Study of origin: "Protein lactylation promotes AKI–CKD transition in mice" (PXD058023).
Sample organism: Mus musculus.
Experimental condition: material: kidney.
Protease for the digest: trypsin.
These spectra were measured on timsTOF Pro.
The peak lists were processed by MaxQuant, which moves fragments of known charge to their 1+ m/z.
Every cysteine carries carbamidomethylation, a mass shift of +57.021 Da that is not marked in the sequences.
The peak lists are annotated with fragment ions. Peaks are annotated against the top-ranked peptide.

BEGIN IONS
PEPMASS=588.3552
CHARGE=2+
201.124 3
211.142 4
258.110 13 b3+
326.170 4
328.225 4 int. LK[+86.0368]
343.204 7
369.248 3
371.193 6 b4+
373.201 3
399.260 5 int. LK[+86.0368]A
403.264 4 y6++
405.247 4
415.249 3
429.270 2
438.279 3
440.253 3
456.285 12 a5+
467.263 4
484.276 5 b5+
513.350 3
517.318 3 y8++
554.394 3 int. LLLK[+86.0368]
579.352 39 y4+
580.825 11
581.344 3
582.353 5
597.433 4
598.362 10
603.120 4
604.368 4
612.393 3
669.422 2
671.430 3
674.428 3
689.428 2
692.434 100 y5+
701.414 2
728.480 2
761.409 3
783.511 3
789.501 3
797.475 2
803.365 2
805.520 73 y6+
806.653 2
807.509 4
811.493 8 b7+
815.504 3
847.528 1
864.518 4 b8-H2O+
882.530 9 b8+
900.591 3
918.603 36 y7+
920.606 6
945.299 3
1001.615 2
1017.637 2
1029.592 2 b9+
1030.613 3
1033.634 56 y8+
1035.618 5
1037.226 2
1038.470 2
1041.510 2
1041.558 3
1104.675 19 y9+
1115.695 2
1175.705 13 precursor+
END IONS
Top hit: AADLLLK[+86.0368]AFK (prob. 0.90)
Mass error: -0.3 ppm | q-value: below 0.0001 | Source protein: Methylmalonic aciduria type A homolog, mitochondrial (Mmaa, Q8C7H1) | Species: Mus musculus | Precursor neutral mass: 1174.696 Da | Order not shown by the fragments: none